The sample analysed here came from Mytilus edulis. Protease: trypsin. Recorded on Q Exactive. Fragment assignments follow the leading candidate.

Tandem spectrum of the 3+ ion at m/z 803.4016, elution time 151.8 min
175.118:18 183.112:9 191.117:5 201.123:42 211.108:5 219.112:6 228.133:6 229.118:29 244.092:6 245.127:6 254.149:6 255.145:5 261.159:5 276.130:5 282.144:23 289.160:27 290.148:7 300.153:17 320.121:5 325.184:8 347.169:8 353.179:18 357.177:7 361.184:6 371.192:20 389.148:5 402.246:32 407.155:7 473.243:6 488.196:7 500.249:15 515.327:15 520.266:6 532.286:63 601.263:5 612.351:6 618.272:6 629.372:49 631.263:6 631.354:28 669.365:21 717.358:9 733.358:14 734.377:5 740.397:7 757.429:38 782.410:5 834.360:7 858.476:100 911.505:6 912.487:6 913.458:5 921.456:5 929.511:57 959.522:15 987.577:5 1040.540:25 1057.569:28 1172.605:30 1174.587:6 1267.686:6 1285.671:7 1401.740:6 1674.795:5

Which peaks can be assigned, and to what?
y1+	175.118
internal AF-CO	191.117
a2+	201.123
b2-H2O+	211.108
internal AF	219.112
internal NL	228.133
b2+	229.118
internal DQ	244.092
b3-H2O+	282.144
y2+	289.160
internal AAF	290.148
b3+	300.153
internal FAQ	347.169
b4-H2O+	353.179
internal LDQ	357.177
internal AAFA	361.184
b4+	371.192
y3+	402.246
internal FGSD	407.155
b5-H2O+	500.249
y4+	515.327
y5-NH3+	612.351
y5+	629.372
b7+	717.358
y6-NH3+	740.397
y6+	757.429
y7+	858.476
y8-H2O+	911.505
y8-NH3+	912.487
b9+	921.456
y8+	929.511
y9-NH3+	1040.540
y9+	1057.569
y10+	1172.605
y11-H2O+	1267.686
y11+	1285.671
y15-NH3+	1674.795

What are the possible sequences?
EVAAFAQFGSDLDQATQNLLNR
Estimated confidence: confident, 99%

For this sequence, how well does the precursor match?
The computed m/z is 803.3995; the error is therefore +2.6 ppm.

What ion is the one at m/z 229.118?
Ion b2+ is the peak at m/z 229.118: the first 2 residues (EV), charge 1+.

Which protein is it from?
ATP synthase subunit alpha (MEDL_55948, A0A8S3UNN8), residues 441 to 462 (other genes whose proteins hold it: 1).